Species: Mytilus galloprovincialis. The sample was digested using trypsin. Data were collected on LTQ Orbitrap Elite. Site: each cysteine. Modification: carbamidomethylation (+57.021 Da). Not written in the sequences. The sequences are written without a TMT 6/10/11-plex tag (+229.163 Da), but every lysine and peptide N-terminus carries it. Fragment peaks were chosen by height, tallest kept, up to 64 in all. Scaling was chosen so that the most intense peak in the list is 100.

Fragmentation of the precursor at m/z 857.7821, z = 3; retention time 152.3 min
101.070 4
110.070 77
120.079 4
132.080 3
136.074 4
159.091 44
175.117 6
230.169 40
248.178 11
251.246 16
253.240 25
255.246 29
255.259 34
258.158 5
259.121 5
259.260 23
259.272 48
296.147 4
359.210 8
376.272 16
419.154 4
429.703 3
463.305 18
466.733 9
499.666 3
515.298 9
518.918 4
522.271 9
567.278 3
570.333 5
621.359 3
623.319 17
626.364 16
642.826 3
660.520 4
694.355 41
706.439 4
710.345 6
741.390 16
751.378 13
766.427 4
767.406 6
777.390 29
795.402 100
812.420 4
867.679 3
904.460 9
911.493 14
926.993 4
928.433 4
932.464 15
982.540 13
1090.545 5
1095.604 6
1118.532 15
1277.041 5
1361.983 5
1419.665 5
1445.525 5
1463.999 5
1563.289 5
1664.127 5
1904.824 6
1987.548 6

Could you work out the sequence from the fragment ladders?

The precursor has m/z 857.7821 and charge 3+, which gives a neutral mass of 2570.324 Da.

y ions in order from the C-terminus, measured from water plus a proton (19.018):
y1 376.272: +357.254 = K(+229.16)
y2 463.305: +87.033 = S
y3 626.364: +163.059 = Y
y4 741.390: +115.026 = D
y6 911.493: +170.103 = a gap (could be A + V, or G + L/I, in either order)
y7 982.540: +71.047 = A
y8 1095.604: +113.064 = L/I
Step from the final y ion to the whole peptide (MH+): 1475.73 = an unresolved gap

From the N-terminus, the b series, with one proton (1.007) as its origin:
b1 359.210: +358.203 = E with the terminal +229.16
b2 522.271: +163.061 = Y
b3 623.319: +101.048 = T
b4 694.355: +71.036 = A
b5 795.402: +101.047 = T
b6 932.464: +137.062 = H
b7 1118.532: +186.068 = W

Across the two ladders, b 1118.532 to the complement of y 1095.604: 358.20 = an unresolved gap

That gives EYTATHW(358.20 Da)LA(170.103 Da)DYSK; these steps do not settle the rest. Any L could be I.

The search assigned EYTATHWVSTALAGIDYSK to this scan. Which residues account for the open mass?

VSTA accounts for the 358.20 gap (calc. 358.185).
GI accounts for the 170.103 gap (calc. 170.106).
Whole peptide: calculated 2570.342 Da, measured 2570.324.

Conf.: confident
Interpreted peaks: immonium H 110.070; immonium Y 136.074; immonium W 159.091; intact tag 230.169; b1 359.210; y1 376.272; y2 463.305; b6^2+ 466.733; b2 522.271; b3 623.319; y3 626.364; b4 694.355; y4 741.390; a5 767.406; b5-H2O 777.390; b5 795.402; a6 904.460; y6 911.493; b6 932.464; y7 982.540; a7 1090.545; y8 1095.604; b7 1118.532